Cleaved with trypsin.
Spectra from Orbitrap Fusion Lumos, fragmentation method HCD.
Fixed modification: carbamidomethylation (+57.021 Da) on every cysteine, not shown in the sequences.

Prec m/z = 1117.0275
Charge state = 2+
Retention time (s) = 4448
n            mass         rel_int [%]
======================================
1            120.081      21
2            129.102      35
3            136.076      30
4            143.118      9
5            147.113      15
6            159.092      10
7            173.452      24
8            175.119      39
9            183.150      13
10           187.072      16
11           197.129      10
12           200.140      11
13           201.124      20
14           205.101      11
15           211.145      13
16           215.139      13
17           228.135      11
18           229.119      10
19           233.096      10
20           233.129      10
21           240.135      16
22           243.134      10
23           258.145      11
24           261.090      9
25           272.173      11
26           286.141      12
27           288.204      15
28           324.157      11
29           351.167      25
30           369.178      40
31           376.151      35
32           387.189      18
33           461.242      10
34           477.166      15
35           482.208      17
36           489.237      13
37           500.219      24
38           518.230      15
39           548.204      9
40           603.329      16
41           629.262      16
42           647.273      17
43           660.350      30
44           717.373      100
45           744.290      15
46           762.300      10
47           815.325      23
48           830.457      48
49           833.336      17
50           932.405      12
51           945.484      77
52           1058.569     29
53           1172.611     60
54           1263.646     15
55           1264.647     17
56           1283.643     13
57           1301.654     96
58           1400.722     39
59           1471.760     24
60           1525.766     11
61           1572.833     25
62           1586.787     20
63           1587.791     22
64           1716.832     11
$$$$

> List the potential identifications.
EGVTMEDAVENIDIGGPSMLR (confidence 0.99)

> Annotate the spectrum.
y1+ = 175.119; b2+ = 187.072; int(NI-CO) = 200.140; int(VT) = 201.124; int(TM-CO) = 205.101; int(NI) = 228.135; int(VE) = 229.119; int(TM) = 233.096; a3+ = 258.145; int(ME) = 261.090; b3+ = 286.141; y2+ = 288.204; b4-H2O+ = 369.178; b4+ = 387.189; int(TMED) = 477.166; b5-H2O+ = 500.219; b5+ = 518.230; y5+ = 603.329; b6-H2O+ = 629.262; b6+ = 647.273; y6+ = 660.350; y7+ = 717.373; b7-H2O+ = 744.290; b7+ = 762.300; b8-H2O+ = 815.325; y8+ = 830.457; b8+ = 833.336; b9+ = 932.405; y9+ = 945.484; y10+ = 1058.569; y11+ = 1172.611; y12-H2O+ = 1283.643; y12+ = 1301.654; y13+ = 1400.722; y14+ = 1471.760; y15+ = 1586.787; y15+ 13C = 1587.791

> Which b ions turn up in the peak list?
b2, b3, b4, b5, b6, b7, b8 and b9.

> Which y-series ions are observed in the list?
y1, y2, y5, y6, y7, y8, y9, y10, y11, y12, y13, y14 and y15.